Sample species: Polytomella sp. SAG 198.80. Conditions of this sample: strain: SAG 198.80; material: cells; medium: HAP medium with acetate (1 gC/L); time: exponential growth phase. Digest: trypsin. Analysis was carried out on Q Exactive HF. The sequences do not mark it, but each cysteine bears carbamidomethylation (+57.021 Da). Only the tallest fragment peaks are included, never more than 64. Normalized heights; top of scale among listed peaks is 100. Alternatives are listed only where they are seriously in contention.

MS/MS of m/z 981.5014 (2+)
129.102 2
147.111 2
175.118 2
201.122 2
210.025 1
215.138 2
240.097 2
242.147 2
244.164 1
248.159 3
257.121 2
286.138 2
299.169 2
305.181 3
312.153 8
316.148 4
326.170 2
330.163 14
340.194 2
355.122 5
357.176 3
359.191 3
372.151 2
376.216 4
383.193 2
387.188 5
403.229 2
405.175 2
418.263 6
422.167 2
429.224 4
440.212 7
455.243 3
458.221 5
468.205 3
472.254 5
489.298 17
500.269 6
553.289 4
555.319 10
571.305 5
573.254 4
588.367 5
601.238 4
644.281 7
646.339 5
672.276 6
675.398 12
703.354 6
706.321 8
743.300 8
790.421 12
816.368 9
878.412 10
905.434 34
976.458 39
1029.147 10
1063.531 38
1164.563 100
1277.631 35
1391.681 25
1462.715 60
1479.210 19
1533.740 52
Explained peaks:
147.111 → y1
248.159 → y2
376.216 → y3
489.298 → y4
588.367 → y5
675.398 → y6
790.421 → y7
1164.563 → y11
1391.681 → y13
1462.715 → y14
215.138 → b2
330.163 → b3
500.269 → b5
571.305 → b6
129.102 → y1-18
359.191 → y3-17
312.153 → b3-18
553.289 → b6-18
242.147 → int LQ
257.121 → int AAN
286.138 → int DVA
299.169 → int ANL
316.148 → int TDV
357.176 → int DVAA
387.188 → int TDVA
Candidate sequences: {"LTDVAANLTSADDSVLQTK": "99%"}
Modified residues: none | Elemental formula: C82H140N22O33 | Calculated mass: 1960.9953 Da | Precursor mass error: -3.6 ppm | Matched intensity: 45% | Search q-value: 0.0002 | Neutral mass: 1960.988 Da